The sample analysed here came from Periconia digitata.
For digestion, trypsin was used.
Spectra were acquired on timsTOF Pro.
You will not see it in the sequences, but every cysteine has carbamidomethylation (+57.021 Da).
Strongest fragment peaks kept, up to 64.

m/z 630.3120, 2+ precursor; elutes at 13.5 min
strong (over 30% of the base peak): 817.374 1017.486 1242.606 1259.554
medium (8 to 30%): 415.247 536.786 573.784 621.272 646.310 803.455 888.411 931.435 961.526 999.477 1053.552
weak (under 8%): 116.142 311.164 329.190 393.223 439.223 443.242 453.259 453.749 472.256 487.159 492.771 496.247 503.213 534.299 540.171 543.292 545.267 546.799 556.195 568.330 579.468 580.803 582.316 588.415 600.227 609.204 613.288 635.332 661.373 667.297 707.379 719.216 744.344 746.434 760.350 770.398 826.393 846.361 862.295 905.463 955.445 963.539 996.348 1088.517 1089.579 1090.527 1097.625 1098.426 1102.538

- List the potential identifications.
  {"LESLGNTESPGR": 0.99}

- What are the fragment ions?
  817.37 y8; 1017.49 y10; 931.44 b9; 646.31 y6; 999.48 y10-H2O; 760.35 y7; 329.19 y3; 545.27 y5; 443.24 b4; 826.39 b8-H2O

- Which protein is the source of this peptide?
  TECPR1-like DysF domain-containing protein (PDIGIT_LOCUS5874, A0A9W4XU17), residues 56 to 67.

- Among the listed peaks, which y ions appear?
  y3, y5, y6, y7, y8 and y10.

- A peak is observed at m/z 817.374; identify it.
  m/z 817.374, ion y8, the last 8 residues (GNTESPGR), charge 1+.